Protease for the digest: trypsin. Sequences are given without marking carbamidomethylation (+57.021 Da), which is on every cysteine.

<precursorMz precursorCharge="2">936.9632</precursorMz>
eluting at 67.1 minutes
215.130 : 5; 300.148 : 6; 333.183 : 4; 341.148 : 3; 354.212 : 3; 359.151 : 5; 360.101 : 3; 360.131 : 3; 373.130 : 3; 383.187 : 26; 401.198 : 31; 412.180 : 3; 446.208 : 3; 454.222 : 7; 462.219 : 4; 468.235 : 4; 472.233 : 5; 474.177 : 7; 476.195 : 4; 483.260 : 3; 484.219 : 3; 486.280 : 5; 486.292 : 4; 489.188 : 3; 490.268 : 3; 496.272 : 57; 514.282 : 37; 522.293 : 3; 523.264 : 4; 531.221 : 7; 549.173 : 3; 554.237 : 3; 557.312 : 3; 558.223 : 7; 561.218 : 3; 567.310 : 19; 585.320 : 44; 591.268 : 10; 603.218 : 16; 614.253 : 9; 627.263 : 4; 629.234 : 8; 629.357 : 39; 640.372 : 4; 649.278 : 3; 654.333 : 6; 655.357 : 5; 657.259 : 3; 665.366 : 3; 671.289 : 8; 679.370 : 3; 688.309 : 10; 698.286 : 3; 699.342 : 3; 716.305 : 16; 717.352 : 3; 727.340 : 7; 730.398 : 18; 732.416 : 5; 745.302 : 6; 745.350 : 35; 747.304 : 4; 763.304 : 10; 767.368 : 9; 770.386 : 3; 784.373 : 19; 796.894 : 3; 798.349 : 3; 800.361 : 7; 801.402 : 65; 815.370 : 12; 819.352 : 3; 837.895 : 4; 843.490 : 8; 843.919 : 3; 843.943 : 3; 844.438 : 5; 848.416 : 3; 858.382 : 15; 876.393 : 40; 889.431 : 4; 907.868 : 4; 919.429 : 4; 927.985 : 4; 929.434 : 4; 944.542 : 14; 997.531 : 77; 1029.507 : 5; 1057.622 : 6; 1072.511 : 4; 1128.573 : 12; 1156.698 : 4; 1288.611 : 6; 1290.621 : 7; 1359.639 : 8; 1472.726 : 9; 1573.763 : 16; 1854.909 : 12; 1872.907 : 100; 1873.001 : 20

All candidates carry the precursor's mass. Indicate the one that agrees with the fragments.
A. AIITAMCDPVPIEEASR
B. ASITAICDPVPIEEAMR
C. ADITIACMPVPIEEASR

Best fit: C

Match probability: 0.99
Marked peaks:
ion	m/z
y3	333.183
y5	591.268
y7	801.402
y9	997.531
y10	1128.573
y11	1288.611
y12	1359.639
y13	1472.726
y14	1573.763
y15^2+	843.943
b3	300.148
b4	401.198
b5	514.282
b6	585.320
b7	745.350
b8	876.393
b10	1072.511
y7-NH3	784.373
y9-H2O^2+	490.268
b4-H2O	383.187
b5-H2O	496.272
b6-H2O	567.310
b7-H2O	727.340
b8-H2O	858.382
a5	486.292
a7	717.352
prec	1872.907
int TIAC	446.208
int IACM	476.195
y15^2+ 13C	844.438